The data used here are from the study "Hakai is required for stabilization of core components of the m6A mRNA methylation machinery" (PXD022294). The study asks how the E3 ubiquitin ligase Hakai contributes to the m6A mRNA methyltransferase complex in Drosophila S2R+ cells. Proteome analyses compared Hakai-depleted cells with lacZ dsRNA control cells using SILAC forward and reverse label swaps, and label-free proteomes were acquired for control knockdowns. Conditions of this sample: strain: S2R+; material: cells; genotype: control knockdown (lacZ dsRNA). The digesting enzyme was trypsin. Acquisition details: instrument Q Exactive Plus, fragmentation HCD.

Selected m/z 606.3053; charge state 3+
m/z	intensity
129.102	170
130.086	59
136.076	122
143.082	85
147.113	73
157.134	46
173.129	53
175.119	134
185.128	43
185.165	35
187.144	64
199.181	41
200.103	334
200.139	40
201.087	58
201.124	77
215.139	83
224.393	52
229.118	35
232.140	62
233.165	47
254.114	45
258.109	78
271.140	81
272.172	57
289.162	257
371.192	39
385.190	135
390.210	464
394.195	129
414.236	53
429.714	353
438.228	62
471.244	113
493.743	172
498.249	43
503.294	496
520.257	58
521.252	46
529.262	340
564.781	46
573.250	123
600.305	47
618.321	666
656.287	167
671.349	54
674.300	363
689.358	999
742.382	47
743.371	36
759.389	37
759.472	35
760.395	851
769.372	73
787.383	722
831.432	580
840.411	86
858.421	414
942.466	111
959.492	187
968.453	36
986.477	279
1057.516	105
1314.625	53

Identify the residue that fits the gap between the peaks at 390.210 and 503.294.
A gap of 113.084 fits leucine or isoleucine (L/I), residue mass 113.084.

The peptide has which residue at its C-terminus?
R = arginine.

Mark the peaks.
175.119 -> y1+; 232.140 -> y2+; 289.162 -> y3+; 390.210 -> y4+; 503.294 -> y5+; 618.321 -> y6+; 689.358 -> y7+; 760.395 -> y8+; 831.432 -> y9+; 959.492 -> y10+; 573.250 -> b5+; 674.300 -> b6+; 787.383 -> b7+; 394.195 -> b7++; 858.421 -> b8+; 429.714 -> b8++; 986.477 -> b9+; 493.743 -> b9++; 1057.516 -> b10+; 529.262 -> b10++; 564.781 -> b11++; 1314.625 -> b13+; 671.349 -> y7-H2O+; 742.382 -> y8-H2O+; 743.371 -> y8-NH3+; 942.466 -> y10-NH3+; 471.244 -> y10-H2O++; 656.287 -> b6-H2O+; 769.372 -> b7-H2O+; 385.190 -> b7-H2O++; 840.411 -> b8-H2O+; 520.257 -> b10-H2O++; 759.389 -> a7+; 143.082 -> AA internal; 157.134 -> LA-CO internal; 185.128 -> LA internal; 187.144 -> TL-CO internal; 200.103 -> AQ internal; 201.087 -> AE internal; 201.124 -> DL-CO internal; 215.139 -> TL internal; 229.118 -> DL internal; 258.109 -> AAD internal; 271.140 -> AQA internal; 371.192 -> AADL internal; 414.236 -> TLAQ internal

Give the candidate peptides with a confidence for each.
KEDAETLAQAAADLTGGR (99%)

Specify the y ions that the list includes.
y1, y2, y3, y4, y5, y6, y7, y8, y9 and y10.